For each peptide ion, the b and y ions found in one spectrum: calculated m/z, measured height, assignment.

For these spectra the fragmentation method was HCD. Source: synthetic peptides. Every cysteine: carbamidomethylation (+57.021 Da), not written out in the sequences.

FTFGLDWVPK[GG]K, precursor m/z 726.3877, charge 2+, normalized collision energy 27
147.113 <0.050> (y(1))
249.123 <0.130> (b(2))
389.251 <0.030> (y(2))
453.213 <0.060> (b(4))
486.303 <1.000> (y(3))
566.297 <0.040> (b(5))
585.372 <0.180> (y(4))
602.330 <0.170> (y(9)^2+)
652.854 <0.050> (y(10)^2+)
653.335 <0.020> (b(10)^2+)
681.324 <0.060> (b(6))
771.451 <0.170> (y(5))
867.404 <0.050> (b(7))
886.478 <0.350> (y(6))
966.472 <0.100> (b(8))
999.562 <0.080> (y(7))
1056.584 <0.230> (y(8))
1203.652 <0.170> (y(9))
1304.700 <0.020> (y(10))
1305.663 <0.030> (b(10))

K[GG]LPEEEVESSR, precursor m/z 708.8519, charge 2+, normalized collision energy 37
175.119 <0.030> (y(1))
349.183 <0.030> (y(3))
356.229 <0.180> (b(2))
478.226 <0.010> (y(4))
531.241 <0.050> (y(9)^2+)
577.294 <0.040> (y(5))
706.337 <0.030> (y(6))
835.379 <0.060> (y(7))
964.422 <0.060> (y(8))
1061.475 <1.000> (y(9))
1174.559 <0.180> (y(10))

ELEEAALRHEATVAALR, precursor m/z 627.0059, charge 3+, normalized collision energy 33
175.119 <0.120> (y(1))
243.134 <0.150> (b(2))
359.240 <0.040> (y(3))
372.177 <0.030> (b(3))
430.277 <0.120> (y(4))
484.270 <0.040> (y(9)^2+)
525.272 <0.020> (b(9)^2+)
529.346 <0.090> (y(5))
562.320 <0.110> (y(10)^2+)
589.794 <0.030> (b(10)^2+)
618.862 <0.190> (y(11)^2+)
625.312 <0.020> (b(11)^2+)
630.393 <0.150> (y(6))
654.381 <0.440> (y(12)^2+)
675.836 <0.010> (b(12)^2+)
689.899 <0.660> (y(13)^2+)
701.430 <0.200> (y(7))
754.421 <0.640> (y(14)^2+)
818.942 <1.000> (y(15)^2+)
830.473 <0.080> (y(8))
875.484 <0.070> (y(16)^2+)
912.479 <0.020> (b(8))
967.532 <0.090> (y(9))

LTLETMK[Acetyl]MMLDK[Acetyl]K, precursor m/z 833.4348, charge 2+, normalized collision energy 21
147.113 <0.350> (y(1))
215.139 <0.210> (b(2))
317.218 <0.500> (y(2))
328.223 <0.040> (b(3))
432.245 <0.980> (y(3))
457.266 <0.360> (b(4))
545.329 <0.670> (y(4))
558.313 <0.170> (b(5))
605.306 <0.050> (y(9)^2+)
669.827 <0.150> (y(10)^2+)
676.370 <0.540> (y(5))
689.354 <0.150> (b(6))
726.369 <0.840> (y(11)^2+)
776.893 <0.180> (y(12)^2+)
807.410 <0.840> (y(6))
859.459 <0.310> (b(7))
977.516 <0.760> (y(7))
990.500 <0.320> (b(8))
1108.556 <0.570> (y(8))
1121.540 <0.430> (b(9))
1209.604 <1.000> (y(9))
1234.624 <0.380> (b(10))
1338.647 <0.570> (y(10))
1349.651 <0.250> (b(11))
1451.731 <0.210> (y(11))
1519.757 <0.180> (b(12))

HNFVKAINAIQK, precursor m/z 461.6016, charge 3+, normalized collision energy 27
147.113 <1.000> (y(1))
252.109 <0.293> (b(2))
275.171 <0.239> (y(2))
349.193 <0.272> (b(6)^2+)
388.255 <0.217> (y(3))
399.178 <0.402> (b(3))
405.735 <0.250> (b(7)^2+)
443.279 <0.163> (y(8)^2+)
459.293 <0.196> (y(4))
498.246 <0.804> (b(4))
554.817 <0.228> (b(10)^2+)
566.348 <0.250> (y(10)^2+)
573.336 <0.772> (y(5))
618.846 <0.217> (b(11)^2+)
623.369 <0.587> (y(11)^2+)
626.341 <0.196> (b(5))
686.420 <0.359> (y(6))
697.378 <0.152> (b(6))
757.457 <0.500> (y(7))
810.462 <0.087> (b(7))
885.552 <0.152> (y(8))

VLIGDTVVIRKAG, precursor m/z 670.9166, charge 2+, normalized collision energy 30
213.160 <1.000> (b(2))
275.171 <0.039> (y(3))
326.244 <0.091> (b(3))
383.265 <0.039> (b(4))
422.274 <0.052> (y(8)^2+)
431.272 <0.130> (y(4))
479.788 <0.039> (y(9)^2+)
498.292 <0.065> (b(5))
508.298 <0.273> (y(10)^2+)
544.357 <0.156> (y(5))
564.840 <0.974> (y(11)^2+)
597.882 <0.026> (b(11)^2+)
599.340 <0.052> (b(6))
621.382 <0.299> (y(12)^2+)
633.401 <0.143> (b(12)^2+)
643.425 <0.325> (y(6))
698.408 <0.052> (b(7))
742.493 <0.169> (y(7))
797.477 <0.026> (b(8))
843.541 <0.221> (y(8))
958.568 <0.169> (y(9))
1015.589 <0.753> (y(10))
1128.674 <0.455> (y(11))
1241.758 <0.026> (y(12))

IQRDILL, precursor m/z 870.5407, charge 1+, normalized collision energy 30
242.150 <0.190> (b(2))
398.251 <0.330> (b(3))
513.278 <0.480> (b(4))
626.362 <0.150> (b(5))
629.398 <0.160> (y(5))
739.446 <0.480> (b(6))
757.457 <1.000> (y(6))

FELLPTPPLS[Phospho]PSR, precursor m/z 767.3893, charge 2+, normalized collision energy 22
277.118 <0.120> (b(2))
359.204 <0.030> (y(3))
390.202 <0.580> (b(3))
417.199 <0.020> (y(7)^2+)
503.286 <0.440> (b(4))
516.250 <0.210> (y(9)^2+)
572.792 <0.100> (y(10)^2+)
600.339 <0.010> (b(5))
629.334 <0.040> (y(11)^2+)
701.387 <0.080> (b(6))
833.392 <0.210> (y(7))
1031.492 <1.000> (y(9))
1144.576 <0.040> (y(10))
1257.660 <0.020> (y(11))

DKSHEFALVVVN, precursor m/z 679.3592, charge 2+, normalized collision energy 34
133.061 <1.000> (y(1))
232.129 <0.840> (y(2))
244.129 <0.050> (b(2))
331.198 <0.060> (y(3))
408.188 <0.150> (b(7)^2+)
464.730 <0.700> (b(8)^2+)
468.220 <0.050> (b(4))
514.264 <0.940> (b(9)^2+)
563.798 <0.170> (b(10)^2+)
597.263 <0.100> (b(5))
613.332 <0.020> (b(11)^2+)
621.846 <0.020> (y(11)^2+)
744.331 <0.090> (b(6))
815.368 <0.200> (b(7))
928.452 <0.470> (b(8))
1027.521 <0.730> (b(9))
1126.589 <0.330> (b(10))
1225.658 <0.030> (b(11))

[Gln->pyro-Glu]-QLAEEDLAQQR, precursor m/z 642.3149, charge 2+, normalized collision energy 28
175.119 <0.220> (y(1))
225.123 <0.040> (b(2))
296.160 <0.340> (b(3))
303.178 <0.420> (y(2))
308.182 <0.010> (y(5)^2+)
425.203 <0.330> (b(4))
430.217 <0.030> (y(7)^2+)
431.236 <0.650> (y(3))
494.738 <0.030> (y(8)^2+)
502.273 <1.000> (y(4))
530.257 <0.040> (y(9)^2+)
554.246 <0.120> (b(5))
615.357 <0.450> (y(5))
669.273 <0.340> (b(6))
730.384 <0.900> (y(6))
782.357 <0.060> (b(7))
853.394 <0.020> (b(8))
859.427 <0.830> (y(7))
988.469 <0.130> (y(8))
1059.506 <0.020> (y(9))

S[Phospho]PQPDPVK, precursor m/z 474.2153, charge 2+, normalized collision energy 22
147.113 <0.210> (y(1))
246.181 <0.030> (y(2))
265.058 <0.070> (b(2))
342.190 <0.040> (y(6)^2+)
343.234 <0.520> (y(3))
390.716 <0.350> (y(7)^2+)
393.117 <0.200> (b(3))
555.314 <1.000> (y(5))
683.372 <0.130> (y(6))
780.425 <0.030> (y(7))

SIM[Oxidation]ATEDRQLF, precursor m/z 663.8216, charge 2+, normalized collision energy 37
166.086 <0.290> (y(1))
201.123 <0.770> (b(2))
279.170 <0.080> (y(2))
348.159 <0.450> (b(3))
407.229 <0.020> (y(3))
419.196 <0.040> (b(4))
563.330 <0.560> (y(4))
678.357 <0.480> (y(5))
807.400 <0.460> (y(6))
908.447 <0.780> (y(7))
920.414 <0.050> (b(8))
979.484 <1.000> (y(8))
1048.473 <0.060> (b(9))
1126.520 <0.150> (y(9))